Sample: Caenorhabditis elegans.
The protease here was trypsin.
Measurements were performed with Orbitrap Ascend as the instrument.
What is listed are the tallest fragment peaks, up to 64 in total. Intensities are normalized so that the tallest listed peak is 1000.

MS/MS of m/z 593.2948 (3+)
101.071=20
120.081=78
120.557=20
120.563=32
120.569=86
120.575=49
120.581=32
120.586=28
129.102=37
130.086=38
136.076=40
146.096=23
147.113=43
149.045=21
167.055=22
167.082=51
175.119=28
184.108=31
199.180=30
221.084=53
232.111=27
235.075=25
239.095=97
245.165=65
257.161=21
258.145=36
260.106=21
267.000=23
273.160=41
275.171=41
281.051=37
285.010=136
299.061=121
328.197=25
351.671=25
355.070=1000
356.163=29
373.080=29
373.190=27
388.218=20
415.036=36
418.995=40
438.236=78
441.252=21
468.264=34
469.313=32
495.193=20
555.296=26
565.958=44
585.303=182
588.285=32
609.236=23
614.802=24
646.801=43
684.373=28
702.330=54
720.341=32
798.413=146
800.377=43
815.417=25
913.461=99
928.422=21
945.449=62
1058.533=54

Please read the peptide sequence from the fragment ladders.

The precursor at m/z 593.2948, charge 3+, has a neutral mass of 1776.863 Da.

The y series is read from the C-terminus and starts from water plus a proton (19.018):
y1 147.113: +128.095 = K
y2 275.171: +128.058 = Q
y3 438.236: +163.065 = Y
y4 585.303: +147.067 = F
y5 684.373: +99.070 = V
y6 798.413: +114.040 = N
y7 945.449: +147.036 = M(+15.99)
y8 1058.533: +113.084 = L/I
Interval from the last y ion to the full peptide (MH+): 719.34 = residues not identified by this step

b ladder (N-terminus first), start = proton (1.007):
b2 260.106: +259.099 = tentatively C(+57.02) + V, or M + Q, order unknown
b3 373.190: +113.084 = L/I
b(n) 720.341: +347.151 = residues not identified by this step

That gives <259.099>L<347.151>LM[Oxidation]NVFYQK; these steps do not settle the rest. L = Leu or Ile.

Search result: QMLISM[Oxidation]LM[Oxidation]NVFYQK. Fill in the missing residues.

The gap of 259.099 is QM, calculated 259.099.
The gap of 347.151 is ISM[Oxidation], calculated 347.151.
Whole peptide: calculated 1776.861 Da, measured 1776.863.

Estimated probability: 0.99
Fragment matches: 101.071 = a(1), 120.081 = imm(F), 129.102 = y(1)-H2O, 130.086 = y(1)-NH3, 136.076 = imm(Y), 147.113 = y(1), 232.111 = a(2), 257.161 = y(2)-H2O, 258.145 = y(2)-NH3, 260.106 = b(2), 275.171 = y(2), 356.163 = b(3)-NH3, 373.190 = b(3), 438.236 = y(3), 468.264 = b(4)-H2O, 495.193 = int(SM[Oxidation]LM[Oxidation]), 555.296 = b(5)-H2O, 585.303 = y(4), 614.802 = y(10)-CH4SO++, 646.801 = y(10)++, 684.373 = y(5), 702.330 = b(6)-H2O, 720.341 = b(6), 798.413 = y(6), 815.417 = b(7)-H2O, 928.422 = y(7)-NH3, 945.449 = y(7), 1058.533 = y(8)